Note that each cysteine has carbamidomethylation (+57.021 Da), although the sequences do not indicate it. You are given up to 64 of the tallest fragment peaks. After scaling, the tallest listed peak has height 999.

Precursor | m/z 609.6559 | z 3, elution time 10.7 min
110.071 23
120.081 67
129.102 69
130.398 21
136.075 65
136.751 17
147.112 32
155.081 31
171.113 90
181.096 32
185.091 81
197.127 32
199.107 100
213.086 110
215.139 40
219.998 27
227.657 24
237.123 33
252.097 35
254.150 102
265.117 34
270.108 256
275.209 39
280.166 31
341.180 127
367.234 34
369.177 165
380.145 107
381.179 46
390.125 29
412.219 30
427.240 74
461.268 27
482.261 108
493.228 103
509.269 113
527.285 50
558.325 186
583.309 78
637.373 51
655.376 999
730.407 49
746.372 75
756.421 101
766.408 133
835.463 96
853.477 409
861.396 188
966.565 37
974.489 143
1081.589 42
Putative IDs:
- DPGVITYDLPTPPGEKK 98%
Modifications: none | Monoisotopic mass: 1825.9462 Da | Matched intensity: 91% | Order not shown by the fragments: D1-P2, G14-E15
Ions assigned: 129.10 is y1-H2O | 136.08 is imm Y | 147.11 is y1 | 155.08 is int. PG | 171.11 is int. PT-CO | 181.10 is int. PT-H2O | 185.09 is a2 | 197.13 is int. IT-H2O | 199.11 is int. PT | 213.09 is b2 | 215.14 is int. IT | 237.12 is int. TY-CO | 252.10 is b3-H2O | 254.15 is int. PGV | 265.12 is int. TY | 270.11 is b3 | 275.21 is y2 | 341.18 is a4 | 367.23 is int. PGVI | 369.18 is b4 | 380.15 is int. TYD | 381.18 is int. PPGE | 412.22 is int. PGEK | 427.24 is y8++ | 461.27 is y4 | 482.26 is b5 | 493.23 is int. ITYD | 509.27 is int. PPGEK | 558.33 is y5 | 583.31 is b6 | 637.37 is y6-H2O | 655.38 is y6 | 746.37 is b7 | 756.42 is y7 | 835.46 is y8-H2O | 853.48 is y8 | 861.40 is b8 | 966.57 is y9 | 974.49 is b9 | 1081.59 is y10

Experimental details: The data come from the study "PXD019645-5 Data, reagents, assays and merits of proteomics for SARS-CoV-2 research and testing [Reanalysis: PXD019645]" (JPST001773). Enzyme used for proteolysis: trypsin. Instrument used: Orbitrap Fusion Lumos.